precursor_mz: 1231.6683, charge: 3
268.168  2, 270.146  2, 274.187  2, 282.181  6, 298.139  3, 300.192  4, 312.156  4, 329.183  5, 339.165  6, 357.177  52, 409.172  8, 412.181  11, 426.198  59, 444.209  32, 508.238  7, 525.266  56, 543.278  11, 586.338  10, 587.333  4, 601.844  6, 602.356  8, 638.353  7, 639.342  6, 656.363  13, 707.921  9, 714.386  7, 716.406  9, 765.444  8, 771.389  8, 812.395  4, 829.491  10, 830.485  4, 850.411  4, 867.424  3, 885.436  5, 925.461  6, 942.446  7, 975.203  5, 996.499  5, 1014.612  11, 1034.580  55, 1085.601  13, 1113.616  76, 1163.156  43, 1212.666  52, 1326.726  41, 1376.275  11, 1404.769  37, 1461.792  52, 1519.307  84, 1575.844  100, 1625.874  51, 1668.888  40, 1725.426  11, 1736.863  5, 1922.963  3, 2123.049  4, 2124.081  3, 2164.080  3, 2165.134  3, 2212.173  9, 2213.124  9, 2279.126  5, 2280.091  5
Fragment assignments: 274.187 is y2+; 282.181 is internal LSV-H2O; 300.192 is internal LSV; 329.183 is a3+; 339.165 is b3-H2O+; 357.177 is b3+; 426.198 is b4-H2O+; 444.209 is b4+; 525.266 is b5-H2O+; 543.278 is b5+; 601.844 is y11++; 602.356 is y5+; 638.353 is b6-H2O+; 639.342 is b6-NH3+; 656.363 is b6+; 707.921 is y13++; 716.406 is y6+; 765.444 is y14++; 771.389 is b7+; 829.491 is y7+; 867.424 is b8-H2O+; 885.436 is b8+; 942.446 is b9+; 1014.612 is y9+; 1034.580 is y19++; 1113.616 is y21++; 1163.156 is y22++; 1212.666 is y23++; 1326.726 is y25++; 1376.275 is y26++; 1404.769 is y27++; 1461.792 is y28++; 1519.307 is y29++; 1575.844 is y30++; 1668.888 is y32++; 1725.426 is y33++; 2279.126 is b22+
Peptide matches:
* DQLSVLDNGVDIVVGTPGRLDDLVSTGKLNLSQVR 99%
Calculated monoisotopic mass: 3691.9745 Da
Matched intensity: 83%
Cleavages seen: 21 of 34
Protein: ATP-dependent RNA helicase DDX1 (Ddx1, Q91VR5)
Position in protein: 331-365
Organism: Mus musculus
Residues whose order the peaks leave open: D1-Q2, D11-I12, G15-T16, P17-D21, L23-V24, S25-T26, G27-K28, L31-Q33, V34-R35

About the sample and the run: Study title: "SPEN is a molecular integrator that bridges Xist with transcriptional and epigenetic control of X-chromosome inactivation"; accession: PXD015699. organism=Mus musculus. Experimental condition: material: nuclear extract; extract: GFP-trap immunoprecipitate. Protease used: trypsin. The instrument was Q Exactive HF-X, and the fragmentation method was HCD.